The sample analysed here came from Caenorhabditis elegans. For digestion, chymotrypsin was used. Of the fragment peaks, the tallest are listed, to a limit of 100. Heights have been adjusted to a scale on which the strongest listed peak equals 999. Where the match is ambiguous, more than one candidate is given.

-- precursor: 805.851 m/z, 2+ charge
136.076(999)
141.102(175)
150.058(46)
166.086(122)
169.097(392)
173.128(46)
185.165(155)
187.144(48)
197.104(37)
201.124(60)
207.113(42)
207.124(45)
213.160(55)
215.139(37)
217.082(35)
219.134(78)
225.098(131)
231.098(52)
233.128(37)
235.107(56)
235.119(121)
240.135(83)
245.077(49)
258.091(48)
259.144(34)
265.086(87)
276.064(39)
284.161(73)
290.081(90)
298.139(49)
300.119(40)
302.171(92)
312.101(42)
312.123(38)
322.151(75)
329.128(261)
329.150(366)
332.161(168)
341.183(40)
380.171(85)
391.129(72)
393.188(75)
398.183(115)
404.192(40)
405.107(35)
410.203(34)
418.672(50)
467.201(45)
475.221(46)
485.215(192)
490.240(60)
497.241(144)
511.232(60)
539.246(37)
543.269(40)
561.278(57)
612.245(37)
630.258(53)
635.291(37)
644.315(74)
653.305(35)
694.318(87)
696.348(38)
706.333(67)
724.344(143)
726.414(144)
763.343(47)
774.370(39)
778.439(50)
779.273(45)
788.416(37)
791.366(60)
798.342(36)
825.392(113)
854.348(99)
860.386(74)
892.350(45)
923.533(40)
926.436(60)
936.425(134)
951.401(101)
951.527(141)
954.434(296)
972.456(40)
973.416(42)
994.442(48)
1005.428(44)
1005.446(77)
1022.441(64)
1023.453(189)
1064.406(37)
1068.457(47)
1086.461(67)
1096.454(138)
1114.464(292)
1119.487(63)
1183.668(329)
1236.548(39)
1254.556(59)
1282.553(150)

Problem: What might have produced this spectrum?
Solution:
1. YPHSPAATEC(cam)PAYF, confident

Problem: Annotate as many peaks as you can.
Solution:
- 136.076: imm. Y
- 166.086: y1
- 233.128: a2
- 240.135: int PAA
- 322.151: int PHS
- 329.128: int C(cam)PA
- 329.150: y2
- 332.161: int PAY
- 341.183: int PAAT
- 380.171: b3-18
- 391.129: int TEC(cam)
- 393.188: int HSPA
- 398.183: b3
- 404.192: b8-18^2
- 467.201: b4-18
- 485.215: b4
- 490.240: int PHSPA
- 497.241: y4
- 561.278: int PHSPAA
- 630.258: int PAATEC(cam)
- 635.291: b6-18
- 653.305: b6
- 696.348: a7
- 706.333: b7-18
- 724.344: b7
- 825.392: b8
- 926.436: a9
- 936.425: b9-18
- 954.434: b9
- 1096.454: b10-18
- 1114.464: b10
- 1254.556: a12
- 1282.553: b12

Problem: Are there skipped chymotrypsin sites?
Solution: Total missed: 1 (after Y13).

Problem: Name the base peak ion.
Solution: Assignment for m/z 136.076: imm. Y, i.e. the immonium ion of tyrosine.

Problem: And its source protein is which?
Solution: Chitin-binding domain protein cbd-1 (cbd-1, O45599), residues 22 to 35.

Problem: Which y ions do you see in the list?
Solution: y1, y2 and y4.